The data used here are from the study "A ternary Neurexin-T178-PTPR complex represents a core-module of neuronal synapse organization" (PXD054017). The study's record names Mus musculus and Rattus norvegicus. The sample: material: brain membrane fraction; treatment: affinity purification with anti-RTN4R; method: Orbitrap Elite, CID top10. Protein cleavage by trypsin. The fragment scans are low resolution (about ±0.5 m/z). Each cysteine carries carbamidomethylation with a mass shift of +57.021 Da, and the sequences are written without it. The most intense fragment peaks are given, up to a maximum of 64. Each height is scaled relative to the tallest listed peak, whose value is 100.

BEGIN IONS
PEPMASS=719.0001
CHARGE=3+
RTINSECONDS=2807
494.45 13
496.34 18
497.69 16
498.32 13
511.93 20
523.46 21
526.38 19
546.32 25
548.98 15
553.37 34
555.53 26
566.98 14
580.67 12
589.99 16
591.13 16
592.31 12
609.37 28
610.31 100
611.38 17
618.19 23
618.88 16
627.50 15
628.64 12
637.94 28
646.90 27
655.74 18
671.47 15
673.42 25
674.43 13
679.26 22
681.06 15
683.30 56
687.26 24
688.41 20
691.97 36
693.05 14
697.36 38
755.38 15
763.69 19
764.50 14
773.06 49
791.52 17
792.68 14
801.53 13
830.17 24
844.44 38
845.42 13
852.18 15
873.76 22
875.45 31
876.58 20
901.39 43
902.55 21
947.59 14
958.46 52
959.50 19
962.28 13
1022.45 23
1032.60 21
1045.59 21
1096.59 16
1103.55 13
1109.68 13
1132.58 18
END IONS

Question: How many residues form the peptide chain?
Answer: Its length is 23 residues.

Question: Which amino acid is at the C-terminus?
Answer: Arginine (R).

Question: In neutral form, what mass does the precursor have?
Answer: Using (m/z − 1.00728) × 3, the mass is 2153.978 Da.

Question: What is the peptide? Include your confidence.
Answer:
1) SSTRGSLGGGYSSGGFSGGSFSR | near certain, 99%

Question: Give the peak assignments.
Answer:
m/z 496.34: y(4)
m/z 553.37: y(5)
m/z 610.31: y(6)
m/z 697.36: y(7)
m/z 844.44: y(8)
m/z 901.39: y(9)
m/z 958.46: y(10)
m/z 1045.59: y(11)
m/z 523.46: y(11)(2+)
m/z 1132.58: y(12)
m/z 566.98: y(12)(2+)
m/z 947.59: b(21)(2+)
m/z 611.38: y(6) isotope
m/z 845.42: y(8) isotope
m/z 902.55: y(9) isotope
m/z 959.50: y(10) isotope

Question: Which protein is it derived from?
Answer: Keratin, type I cytoskeletal 10 (Krt10, P02535, Mus musculus), residues 29 to 51.

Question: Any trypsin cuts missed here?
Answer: The sequence shows 1: after R4.